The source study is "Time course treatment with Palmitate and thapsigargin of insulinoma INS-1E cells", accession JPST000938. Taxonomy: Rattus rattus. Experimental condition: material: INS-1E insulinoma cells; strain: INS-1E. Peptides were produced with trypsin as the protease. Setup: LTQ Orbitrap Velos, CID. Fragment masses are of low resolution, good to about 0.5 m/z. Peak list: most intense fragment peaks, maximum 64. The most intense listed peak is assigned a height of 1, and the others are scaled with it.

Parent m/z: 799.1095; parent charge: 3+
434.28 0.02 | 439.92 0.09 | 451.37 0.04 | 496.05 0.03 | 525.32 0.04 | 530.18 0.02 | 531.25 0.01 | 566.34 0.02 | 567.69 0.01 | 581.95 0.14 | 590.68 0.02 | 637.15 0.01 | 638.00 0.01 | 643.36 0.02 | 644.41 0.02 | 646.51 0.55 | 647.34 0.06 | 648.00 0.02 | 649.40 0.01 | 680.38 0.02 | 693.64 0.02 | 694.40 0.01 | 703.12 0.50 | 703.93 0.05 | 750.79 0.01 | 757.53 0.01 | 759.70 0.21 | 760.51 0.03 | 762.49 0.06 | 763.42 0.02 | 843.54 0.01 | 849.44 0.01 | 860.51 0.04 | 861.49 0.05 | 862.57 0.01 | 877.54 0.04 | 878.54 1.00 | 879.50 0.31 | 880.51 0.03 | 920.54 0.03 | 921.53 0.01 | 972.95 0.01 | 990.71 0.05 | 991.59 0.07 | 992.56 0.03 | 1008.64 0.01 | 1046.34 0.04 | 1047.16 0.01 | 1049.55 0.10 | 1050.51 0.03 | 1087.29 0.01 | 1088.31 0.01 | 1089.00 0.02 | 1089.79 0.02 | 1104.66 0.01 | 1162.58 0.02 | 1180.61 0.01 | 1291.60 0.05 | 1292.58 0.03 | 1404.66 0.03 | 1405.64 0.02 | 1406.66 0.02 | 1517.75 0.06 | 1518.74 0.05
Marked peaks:
  451.37 y1 +K[iTRAQ8plex]
  680.38 y3 +ND
  878.54 y5 +PT
  439.92 y5++
  991.59 y6 +L
  762.49 b4
  920.54 b6 +SA
  1049.55 b7 +E
  525.32 b7++
  581.95 b8++ +I
  1291.60 b9 +E
  646.51 b9++
  1404.66 b10 +L
  703.12 b10++
  1517.75 b11 +L
  759.70 b11++
  860.51 y5-H2O
  861.49 y5-NH3
  862.57 y5-NH3 iso1
  879.50 y5 iso1
  921.53 b6 iso1
  992.56 y6 iso1
  1050.51 b7 iso1
  1292.58 b9 iso1
  1405.64 b10 iso1
  1518.74 b11 iso1
Top hit: [iTRAQ8plex]-ESQISAEIELLPTNDK[iTRAQ8plex]
Posterior probability: 0.99
Runners-up: -
Mods: an iTRAQ 8-plex tag on the N-terminus and an iTRAQ 8-plex tag on K16
Error: -1.5 ppm
Intensity explained: 82%
Bonds covered: 9 of 15
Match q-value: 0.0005
Source protein: AP-2 complex subunit mu (Ap2m1, P84092)
Residues: 363-378
Neutral mass: 2394.307 Da
Stretches of unproven order: E1-I4, S5-A6, P12-T13, N14-D15